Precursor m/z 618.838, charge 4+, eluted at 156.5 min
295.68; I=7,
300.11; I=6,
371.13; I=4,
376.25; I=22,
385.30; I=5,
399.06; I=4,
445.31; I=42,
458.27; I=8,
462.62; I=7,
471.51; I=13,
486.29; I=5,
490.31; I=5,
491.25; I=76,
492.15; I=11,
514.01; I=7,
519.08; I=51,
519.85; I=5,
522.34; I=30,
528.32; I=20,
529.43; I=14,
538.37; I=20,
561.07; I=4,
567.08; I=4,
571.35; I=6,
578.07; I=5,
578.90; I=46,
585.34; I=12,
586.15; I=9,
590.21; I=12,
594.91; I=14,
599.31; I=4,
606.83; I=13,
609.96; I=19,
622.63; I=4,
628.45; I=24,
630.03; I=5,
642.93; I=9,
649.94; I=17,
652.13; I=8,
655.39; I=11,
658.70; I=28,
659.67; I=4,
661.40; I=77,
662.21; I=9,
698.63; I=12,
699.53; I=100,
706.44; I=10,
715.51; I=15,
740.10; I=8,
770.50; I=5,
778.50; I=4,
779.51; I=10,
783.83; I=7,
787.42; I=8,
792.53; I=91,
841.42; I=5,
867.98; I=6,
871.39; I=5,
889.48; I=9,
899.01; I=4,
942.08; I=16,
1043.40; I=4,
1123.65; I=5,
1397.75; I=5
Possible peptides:
1. (tmt)-VELSEQQLQLWPSDVDK(tmt) (confidence 99%)
Elemental formula: C105[13C]8H180N24[15N]2O35
Monoisotopic mass: 2471.3313 Da
Cleavages seen: 12 of 16
Protein: 2',3'-cyclic-nucleotide 3'-phosphodiesterase (CNP, P09543)
Position in protein: 300-316
Order not fixed by the main ion series: V1-E2, S4-E5, P12-D14
Ions assigned:
mz,ion
295.68,y3²⁺
376.25,y1
445.31,y6²⁺
458.27,b2
491.25,y2
492.15,y2 13C
522.34,b7²⁺
538.37,y7²⁺
571.35,b3
578.90,b8²⁺
590.21,y3
594.91,y8²⁺
642.93,b9²⁺
649.94,y9-H2O²⁺
658.70,y9²⁺
699.53,b10²⁺
706.44,y10-H2O²⁺
715.51,y10²⁺
779.51,y11²⁺
787.42,b5
792.53,y5 or b11²⁺
871.39,y6-H2O
889.48,y6
899.01,y13-H2O²⁺
942.08,b14²⁺
1043.40,b7
1397.75,b10

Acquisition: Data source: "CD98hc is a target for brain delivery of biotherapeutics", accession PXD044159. Source species: Homo sapiens. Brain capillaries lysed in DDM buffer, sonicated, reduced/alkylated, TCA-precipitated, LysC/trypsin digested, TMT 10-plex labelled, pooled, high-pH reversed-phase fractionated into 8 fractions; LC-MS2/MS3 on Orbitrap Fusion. Proteins were subjected to digestion with trypsin. Run on Orbitrap Fusion, fragmented with CID. MS2 resolution: low (0.5 m/z tolerance).